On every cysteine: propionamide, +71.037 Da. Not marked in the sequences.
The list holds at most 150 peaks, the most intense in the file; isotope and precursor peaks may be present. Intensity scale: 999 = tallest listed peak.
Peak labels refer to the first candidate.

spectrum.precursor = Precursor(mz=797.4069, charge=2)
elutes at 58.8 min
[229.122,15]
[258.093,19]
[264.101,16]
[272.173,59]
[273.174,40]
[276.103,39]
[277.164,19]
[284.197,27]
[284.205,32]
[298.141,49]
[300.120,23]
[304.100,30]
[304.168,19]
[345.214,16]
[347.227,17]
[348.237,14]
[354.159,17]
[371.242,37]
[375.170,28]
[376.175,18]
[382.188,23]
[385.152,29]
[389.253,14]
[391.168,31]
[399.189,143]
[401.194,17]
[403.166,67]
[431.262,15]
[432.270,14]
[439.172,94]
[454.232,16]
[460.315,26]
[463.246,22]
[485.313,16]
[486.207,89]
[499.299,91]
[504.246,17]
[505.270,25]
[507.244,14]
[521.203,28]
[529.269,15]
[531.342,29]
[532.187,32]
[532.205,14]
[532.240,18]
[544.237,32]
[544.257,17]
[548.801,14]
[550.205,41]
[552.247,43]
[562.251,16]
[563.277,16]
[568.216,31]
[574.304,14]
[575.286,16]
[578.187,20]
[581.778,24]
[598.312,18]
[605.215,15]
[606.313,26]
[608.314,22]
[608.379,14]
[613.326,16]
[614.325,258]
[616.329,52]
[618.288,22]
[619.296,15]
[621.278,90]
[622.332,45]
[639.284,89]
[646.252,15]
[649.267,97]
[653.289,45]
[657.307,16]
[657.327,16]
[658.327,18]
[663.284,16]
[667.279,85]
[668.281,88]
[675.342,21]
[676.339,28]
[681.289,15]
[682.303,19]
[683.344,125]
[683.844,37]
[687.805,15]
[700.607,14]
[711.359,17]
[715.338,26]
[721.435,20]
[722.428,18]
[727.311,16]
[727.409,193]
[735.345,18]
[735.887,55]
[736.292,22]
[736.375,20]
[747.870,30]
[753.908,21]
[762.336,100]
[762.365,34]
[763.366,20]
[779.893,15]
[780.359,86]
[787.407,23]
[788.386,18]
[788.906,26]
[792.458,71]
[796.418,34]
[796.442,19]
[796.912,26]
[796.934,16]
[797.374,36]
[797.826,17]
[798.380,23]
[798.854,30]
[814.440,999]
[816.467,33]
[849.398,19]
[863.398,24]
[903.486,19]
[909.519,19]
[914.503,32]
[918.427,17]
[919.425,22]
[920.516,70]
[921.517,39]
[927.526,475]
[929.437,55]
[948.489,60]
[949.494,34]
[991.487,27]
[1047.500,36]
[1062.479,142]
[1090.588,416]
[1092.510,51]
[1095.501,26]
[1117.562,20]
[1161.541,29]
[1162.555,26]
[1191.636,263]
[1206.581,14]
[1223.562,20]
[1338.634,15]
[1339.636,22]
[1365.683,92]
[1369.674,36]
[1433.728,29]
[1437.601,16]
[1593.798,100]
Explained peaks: y2 +PR (272.173), y3 +V (371.242), y4 +Q (499.299), y5 +D (614.325), y6 +I (727.409), y7 +S (814.440), y8 +I (927.526), y9 +Y (1090.588), y10 +T (1191.636), y11 +C (1365.683), y11^2 (683.344), y12^2 +E (747.870), b3 +VEC (403.166), b5 +TY (667.279), b6 +I (780.359), b9 +SID (1095.501), b10 +Q (1223.562), y8-H2O (909.519), b3-H2O (385.152), b4-H2O (486.207), b5-H2O (649.267), a3 (375.170), a5 (639.284), parent (1593.798), internal-CT-H2O (258.093), internal-CT (276.103), internal-CTYI (552.247), y11^2 M+1 (683.844)
Candidates, best first:
* VECTYISIDQVPR | confident, 99%
Elemental formula: C69H112N18O23S | Calculated mass: 1592.7868 Da | Error: +7.8 ppm | Share of listed intensity explained: 53% | Bond coverage: 11 of 12 | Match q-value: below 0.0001 | Protein: Secernin-1 (SCRN1, Q12765) | Location: 52-64 | Protein's organism: Homo sapiens | Measured neutral mass: 1592.799 Da

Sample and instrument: Taxon: Homo sapiens. Experimental condition: material: cerebral cortex; clinical group: Alzheimer disease; extract: sarkosyl-insoluble fraction. The proteins underwent trypsin digestion. Which instrument? timsTOF Pro.